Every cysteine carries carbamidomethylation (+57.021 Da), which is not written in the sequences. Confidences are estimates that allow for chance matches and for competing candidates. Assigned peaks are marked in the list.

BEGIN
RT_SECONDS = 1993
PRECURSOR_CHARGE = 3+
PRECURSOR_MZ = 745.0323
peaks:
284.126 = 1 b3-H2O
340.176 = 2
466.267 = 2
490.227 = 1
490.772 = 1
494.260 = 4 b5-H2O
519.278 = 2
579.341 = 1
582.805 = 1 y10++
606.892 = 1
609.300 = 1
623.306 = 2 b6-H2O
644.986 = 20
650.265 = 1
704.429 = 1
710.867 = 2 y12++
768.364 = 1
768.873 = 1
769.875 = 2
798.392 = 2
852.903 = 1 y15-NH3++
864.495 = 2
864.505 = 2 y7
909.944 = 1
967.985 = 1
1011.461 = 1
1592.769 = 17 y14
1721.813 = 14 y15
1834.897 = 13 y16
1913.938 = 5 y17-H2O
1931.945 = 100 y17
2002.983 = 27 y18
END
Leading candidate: ETAPLEGDQQQGDERIPPPR
Probability correct: 90%
Modifications: none; Formula: C93H149N29O35; Theoretical neutral mass: 2232.0771 Da; Bond coverage: 8 of 19; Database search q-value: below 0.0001; Observed mass: 2232.075 Da

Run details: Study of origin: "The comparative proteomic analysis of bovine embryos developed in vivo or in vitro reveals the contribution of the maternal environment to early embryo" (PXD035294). The sample analysed here came from Bos taurus. Conditions of this sample: material: pool of 4 embryos; time: 4-6 cell stage. The digest was prepared with trypsin. MS instrument: timsTOF.